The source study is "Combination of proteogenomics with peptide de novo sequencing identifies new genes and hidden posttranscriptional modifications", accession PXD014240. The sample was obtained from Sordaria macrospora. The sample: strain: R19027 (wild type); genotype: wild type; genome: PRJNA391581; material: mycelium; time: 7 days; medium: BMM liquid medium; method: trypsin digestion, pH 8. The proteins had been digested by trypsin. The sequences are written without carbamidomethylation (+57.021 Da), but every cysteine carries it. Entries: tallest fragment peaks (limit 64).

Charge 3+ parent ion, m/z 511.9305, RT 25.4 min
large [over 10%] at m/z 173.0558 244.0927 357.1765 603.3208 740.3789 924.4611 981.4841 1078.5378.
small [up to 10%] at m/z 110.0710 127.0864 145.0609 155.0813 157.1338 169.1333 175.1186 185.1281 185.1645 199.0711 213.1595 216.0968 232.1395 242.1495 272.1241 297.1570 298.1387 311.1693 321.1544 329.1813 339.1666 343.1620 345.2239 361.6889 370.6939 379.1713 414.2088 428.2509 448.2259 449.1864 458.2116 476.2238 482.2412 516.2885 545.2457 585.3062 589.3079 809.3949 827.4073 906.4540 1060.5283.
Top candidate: DGAIVPGPSHSGNIGR
Probability correct: 0.99
PTMs: none
Formula: C64H104N22O22
Theoretical neutral mass: 1532.7696 Da
Intensity explained: 93%
Bonds covered: 13 of 15
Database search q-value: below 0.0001
Measured neutral mass: 1532.770 Da
Peak assignments: y1 +R = 175.12, y2 +G = 232.14, y3 +I = 345.22, y5 +GN = 516.29, y6 +S = 603.32, y7 +H = 740.38, y7^2 = 370.69, y8 +S = 827.41, y8^2 = 414.21, y9 +P = 924.46, y10 +G = 981.48, y11 +P = 1078.54, y12^2 +V = 589.31, b2 +DG = 173.06, b3 +A = 244.09, b4 +I = 357.18, y6-H2O = 585.31, y7-H2O^2 = 361.69, y8-H2O = 809.39, y9-H2O = 906.45, y10-H2O^2 = 482.24, y11-H2O = 1060.53, b4-H2O = 339.17, a2 = 145.06, a3 = 216.10, a4 = 329.18, int PG-CO = 127.09, int PG = 155.08, int AI-CO = 157.13, int AI = 185.13, int IV-CO = 185.16, int IV = 213.16, int GAI = 242.15, int GPSH = 379.17, int PGPSH = 476.22, immonium H = 110.07